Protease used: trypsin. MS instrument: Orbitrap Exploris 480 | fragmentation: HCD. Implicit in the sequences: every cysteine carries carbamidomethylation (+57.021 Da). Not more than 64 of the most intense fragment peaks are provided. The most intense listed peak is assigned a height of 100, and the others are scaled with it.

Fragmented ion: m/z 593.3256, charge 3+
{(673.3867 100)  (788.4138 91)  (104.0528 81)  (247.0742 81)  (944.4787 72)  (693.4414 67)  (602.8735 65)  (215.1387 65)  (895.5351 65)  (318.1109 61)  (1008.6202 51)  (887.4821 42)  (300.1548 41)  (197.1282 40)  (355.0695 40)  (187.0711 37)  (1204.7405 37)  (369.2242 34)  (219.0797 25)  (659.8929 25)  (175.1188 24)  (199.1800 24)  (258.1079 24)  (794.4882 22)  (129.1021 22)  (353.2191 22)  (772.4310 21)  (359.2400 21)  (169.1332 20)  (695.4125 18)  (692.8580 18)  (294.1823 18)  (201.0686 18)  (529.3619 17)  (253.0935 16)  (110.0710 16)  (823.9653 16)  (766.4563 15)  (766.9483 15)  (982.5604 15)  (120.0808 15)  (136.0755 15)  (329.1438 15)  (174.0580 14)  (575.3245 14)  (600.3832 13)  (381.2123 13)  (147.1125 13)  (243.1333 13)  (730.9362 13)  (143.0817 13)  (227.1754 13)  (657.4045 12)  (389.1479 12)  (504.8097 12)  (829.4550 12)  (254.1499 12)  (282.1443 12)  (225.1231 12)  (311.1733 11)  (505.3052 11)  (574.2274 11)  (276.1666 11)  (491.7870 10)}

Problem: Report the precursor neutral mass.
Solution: Take the m/z, subtract 1.00728, multiply what remains by 3, and you get 1776.955 Da.

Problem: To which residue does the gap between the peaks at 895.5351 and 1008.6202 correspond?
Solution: A gap of 113.0851 fits leucine or isoleucine (L/I), residue mass 113.0841.

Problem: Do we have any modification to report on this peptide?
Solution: The answer is no.

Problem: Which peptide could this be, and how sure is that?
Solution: MDAAANPVITTPVKPPR, high, 99%

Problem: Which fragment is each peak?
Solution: 104.0528 = M immonium, 143.0817 = int. AA, 169.1332 = int. PV-CO, 175.1188 = y(1), 187.0711 = int. DA, 197.1282 = int. PV, 215.1387 = int. IT, 219.0797 = a(2), 247.0742 = b(2), 258.1079 = int. DAA, 282.1443 = int. TTP-H2O, 300.1548 = int. TTP, 311.1733 = int. NPV, 318.1109 = b(3), 329.1438 = int. DAAA, 369.2242 = y(3), 389.1479 = b(4), 504.8097 = y(9)++, 574.2274 = b(6), 602.8735 = y(11)++, 659.8929 = y(12)++, 693.4414 = y(6), 695.4125 = y(13)++, 730.9362 = y(14)++, 766.4563 = y(15)++, 794.4882 = y(7), 823.9653 = y(16)++, 895.5351 = y(8), 1008.6202 = y(9), 1204.7405 = y(11)

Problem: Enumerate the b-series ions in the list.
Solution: b2, b3, b4 and b6.

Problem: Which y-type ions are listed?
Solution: y1, y3, y6, y7, y8, y9, y11, y12, y13, y14, y15 and y16.

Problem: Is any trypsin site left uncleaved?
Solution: None present.